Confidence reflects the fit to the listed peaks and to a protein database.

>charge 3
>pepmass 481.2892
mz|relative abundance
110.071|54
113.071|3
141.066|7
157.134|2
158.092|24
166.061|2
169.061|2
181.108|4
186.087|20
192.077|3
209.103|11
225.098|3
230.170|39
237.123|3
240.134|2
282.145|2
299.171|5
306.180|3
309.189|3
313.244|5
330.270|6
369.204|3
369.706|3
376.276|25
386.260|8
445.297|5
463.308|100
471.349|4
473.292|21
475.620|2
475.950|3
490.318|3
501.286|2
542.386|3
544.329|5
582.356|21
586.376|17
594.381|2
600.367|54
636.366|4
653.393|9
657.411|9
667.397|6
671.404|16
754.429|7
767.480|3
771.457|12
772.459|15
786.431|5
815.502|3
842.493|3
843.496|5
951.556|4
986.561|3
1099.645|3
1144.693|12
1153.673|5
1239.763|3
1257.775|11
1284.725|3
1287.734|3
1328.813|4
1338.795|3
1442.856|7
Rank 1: [TMT6plex]-QLQATAHSK[TMT6plex]
How sure: low, 55%
Other contenders: [TMT6plex]-QLQATASHK[TMT6plex] - very low, 20%; other - very low, 25%
These differ by one swap of neighbours.
Precursor neutral mass: 1440.846 Da
Ion assignments, taking the likeliest candidate: 110.071 [imm H] | 181.108 [int AH-CO] | 209.103 [int AH] | 225.098 [int HS] | 230.170 [tag ion] | 376.276 [y1] | 445.297 [y2-H2O] | 463.308 [y2] | 582.356 [y3-H2O] | 600.367 [y3] | 653.393 [y4-H2O] | 671.404 [y4] | 754.429 [b5-NH3] | 771.457 [b5] | 772.459 [y5] | 842.493 [b6] | 843.496 [y6]

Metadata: The sample is from Homo sapiens. The sample: material: esophageal biopsy; multiplexed: Barrett's esophagus, paired adjacent normal and non-Barrett's control biopsies. enzyme=trypsin. The data come from Q Exactive HF-X. These are deconvoluted peaks, so an ion of higher charge, the precursor included, can appear at its 1+ m/z.